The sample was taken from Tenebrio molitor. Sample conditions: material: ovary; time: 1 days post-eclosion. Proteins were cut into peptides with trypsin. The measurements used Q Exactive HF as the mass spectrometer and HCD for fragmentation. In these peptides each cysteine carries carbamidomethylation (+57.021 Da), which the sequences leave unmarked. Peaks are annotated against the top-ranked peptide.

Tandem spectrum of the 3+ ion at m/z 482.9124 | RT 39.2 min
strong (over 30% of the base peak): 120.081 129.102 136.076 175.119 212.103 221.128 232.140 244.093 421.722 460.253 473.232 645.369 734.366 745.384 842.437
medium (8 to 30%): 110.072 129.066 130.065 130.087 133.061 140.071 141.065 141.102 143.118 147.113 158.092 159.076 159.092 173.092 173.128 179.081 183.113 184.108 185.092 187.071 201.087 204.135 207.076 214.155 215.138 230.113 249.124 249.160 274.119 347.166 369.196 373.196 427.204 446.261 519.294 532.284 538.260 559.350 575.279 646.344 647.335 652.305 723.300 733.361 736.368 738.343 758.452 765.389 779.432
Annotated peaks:
a2	221.128
y7²⁺	421.722
immonium F	120.081
y7	842.437
y1	175.119
y6	745.384
y6²⁺	373.196
b2	249.124
y4	519.294
y1-NH3	158.092
Best match: TFDQLPPEESKR
Certainty: probable, 90%
Modified residues: none
Monoisotopic mass: 1445.7151 Da
Intensity explained: 30%
Cleavages seen: 5 of 11
Species: Tenebrio molitor